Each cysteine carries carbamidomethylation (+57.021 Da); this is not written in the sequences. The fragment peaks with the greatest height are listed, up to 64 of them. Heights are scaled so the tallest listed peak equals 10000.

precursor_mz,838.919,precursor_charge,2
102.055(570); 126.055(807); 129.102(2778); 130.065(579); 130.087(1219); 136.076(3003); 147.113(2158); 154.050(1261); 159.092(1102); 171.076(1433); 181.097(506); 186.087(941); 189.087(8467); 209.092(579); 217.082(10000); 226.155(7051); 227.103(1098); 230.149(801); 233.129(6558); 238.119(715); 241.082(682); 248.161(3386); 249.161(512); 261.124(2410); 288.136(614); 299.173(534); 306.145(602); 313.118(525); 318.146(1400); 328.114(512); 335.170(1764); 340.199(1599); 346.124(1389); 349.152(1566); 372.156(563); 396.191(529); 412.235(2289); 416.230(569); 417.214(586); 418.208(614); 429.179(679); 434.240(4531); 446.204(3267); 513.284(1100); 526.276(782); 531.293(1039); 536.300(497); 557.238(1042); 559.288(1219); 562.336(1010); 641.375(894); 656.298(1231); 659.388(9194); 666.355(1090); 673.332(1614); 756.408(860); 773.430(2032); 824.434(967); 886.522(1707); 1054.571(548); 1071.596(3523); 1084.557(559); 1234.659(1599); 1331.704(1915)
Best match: SEEPYGQLNPKWTK
Match probability: 99%
Alternative assignments: none
Modified residues: none
Formula: C76H113N19O24
Share of listed intensity explained: 86%
Neutral mass: 1675.823 Da
Order taken from the database: S1-E2, G6-Q7
Peak identities: 147.113 y1, 248.161 y2, 434.240 y3, 562.336 y4, 659.388 y5, 773.430 y6, 886.522 y7, 1071.596 y9, 536.300 y9^2+, 1234.659 y10, 1331.704 y11, 666.355 y11^2+, 217.082 b2, 346.124 b3, 129.102 y1-H2O, 130.087 y1-NH3, 230.149 y2-H2O, 416.230 y3-H2O, 417.214 y3-NH3, 641.375 y5-H2O, 756.408 y6-NH3, 1054.571 y9-NH3, 328.114 b3-H2O, 189.087 a2, 186.087 internal GQ, 209.092 internal EP-H2O, 226.155 internal PK, 227.103 internal EP, 233.129 internal PY-CO, 261.124 internal PY, 288.136 internal WT, 299.173 internal GQL, 318.146 internal PYG, 340.199 internal NPK, 349.152 internal YGQ, 412.235 internal PKW, 446.204 internal PYGQ, 513.284 internal PKWT, 526.276 internal NPKW, 559.288 internal PYGQL, 673.332 internal PYGQLN, 102.055 imm. E, 136.076 imm. Y, 159.092 imm. W

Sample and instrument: Experimental condition: run type: standard. Fragmentation used: HCD. Material: synthetic peptides.